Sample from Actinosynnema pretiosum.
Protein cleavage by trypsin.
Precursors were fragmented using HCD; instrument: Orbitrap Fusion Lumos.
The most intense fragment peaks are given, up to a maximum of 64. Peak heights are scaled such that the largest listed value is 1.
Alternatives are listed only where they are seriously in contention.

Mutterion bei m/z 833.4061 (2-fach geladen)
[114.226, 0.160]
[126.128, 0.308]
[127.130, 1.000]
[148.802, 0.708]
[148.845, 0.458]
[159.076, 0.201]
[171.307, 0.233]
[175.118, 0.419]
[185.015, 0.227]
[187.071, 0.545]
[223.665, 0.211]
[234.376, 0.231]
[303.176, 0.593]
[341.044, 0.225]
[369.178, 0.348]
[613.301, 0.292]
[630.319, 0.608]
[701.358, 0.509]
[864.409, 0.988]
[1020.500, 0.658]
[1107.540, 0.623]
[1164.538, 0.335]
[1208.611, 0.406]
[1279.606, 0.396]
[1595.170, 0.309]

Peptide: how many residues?
Length: 17 residues.

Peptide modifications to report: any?
No modification to report.

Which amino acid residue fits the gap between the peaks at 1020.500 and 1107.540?
Here the gap is 87.040, a match for serine (S) with its residue mass of 87.032.

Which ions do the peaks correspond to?
175.118  y1 +R
303.176  y3 +GA
630.319  y6 +PTE
701.358  y7 +A
864.409  y8 +Y
1020.500  y10 +GV
1107.540  y11 +S
1279.606  y13 +AT
187.071  b2 +DA
613.301  y6-NH3
369.178  b4-H2O
159.076  a2

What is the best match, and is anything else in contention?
{"DAVTATSGVYAPTEGAR": 0.99}

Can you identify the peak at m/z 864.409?
Ion: y8. m/z: 864.409. Corresponds to the last 8 residues (YAPTEGAR), charge 1+.

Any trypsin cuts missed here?
The peptide contains none.